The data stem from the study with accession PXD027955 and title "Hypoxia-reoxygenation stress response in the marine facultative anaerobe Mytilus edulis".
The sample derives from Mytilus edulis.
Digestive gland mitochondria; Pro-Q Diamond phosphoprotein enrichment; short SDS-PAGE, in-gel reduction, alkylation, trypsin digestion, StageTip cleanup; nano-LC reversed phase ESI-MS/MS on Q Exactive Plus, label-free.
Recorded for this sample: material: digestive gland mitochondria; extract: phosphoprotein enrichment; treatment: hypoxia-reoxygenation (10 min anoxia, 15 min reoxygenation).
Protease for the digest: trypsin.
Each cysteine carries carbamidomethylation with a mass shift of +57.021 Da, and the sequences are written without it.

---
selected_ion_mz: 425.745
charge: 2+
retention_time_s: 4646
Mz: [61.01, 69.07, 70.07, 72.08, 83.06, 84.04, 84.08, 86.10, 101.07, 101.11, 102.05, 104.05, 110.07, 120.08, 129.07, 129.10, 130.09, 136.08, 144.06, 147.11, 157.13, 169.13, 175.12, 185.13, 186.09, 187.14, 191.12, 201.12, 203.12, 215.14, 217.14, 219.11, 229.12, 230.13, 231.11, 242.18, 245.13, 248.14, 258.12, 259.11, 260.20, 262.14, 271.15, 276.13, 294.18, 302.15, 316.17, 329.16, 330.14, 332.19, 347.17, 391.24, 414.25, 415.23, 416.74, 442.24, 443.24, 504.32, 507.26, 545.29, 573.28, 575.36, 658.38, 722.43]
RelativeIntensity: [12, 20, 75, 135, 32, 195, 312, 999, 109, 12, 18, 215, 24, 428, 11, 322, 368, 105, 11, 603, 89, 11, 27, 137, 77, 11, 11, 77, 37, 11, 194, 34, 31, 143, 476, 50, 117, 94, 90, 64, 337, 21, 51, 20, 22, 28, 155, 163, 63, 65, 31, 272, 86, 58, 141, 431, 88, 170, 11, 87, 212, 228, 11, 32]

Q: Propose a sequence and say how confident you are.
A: QFALMIK 99%

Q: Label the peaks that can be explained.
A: 86.10 -> L/I immonium | 147.11 -> y1 | 442.24 -> b4-H2O | 120.08 -> F immonium | 130.09 -> y1-NH3 | 260.20 -> y2 | 129.10 -> y1-H2O | 84.08 -> K-NH3 immonium | 391.24 -> y3 | 575.36 -> y5 | 104.05 -> M immonium | 573.28 -> b5-H2O | 84.04 -> Q-NH3 immonium | 217.14 -> LM-CO internal | 504.32 -> y4 | 329.16 -> b3-H2O | 316.17 -> ALM internal | 416.74 -> p-H2O(2+) | 185.13 -> AL internal | 245.13 -> LM internal | 101.07 -> a1 | 248.14 -> a2 | 258.12 -> b2-H2O | 157.13 -> AL-CO internal | 332.19 -> FAL internal | 259.11 -> b2-NH3 | 330.14 -> b3-NH3 | 242.18 -> y2-H2O | 219.11 -> FA internal | 722.43 -> y6 | 347.17 -> b3 | 276.13 -> b2 | 101.11 -> K immonium | 191.12 -> FA-CO internal

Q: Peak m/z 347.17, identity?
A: It is b3 at m/z 347.17: the first 3 residues (QFA), charge 1+.

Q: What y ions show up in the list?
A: y1, y2, y3, y4, y5 and y6.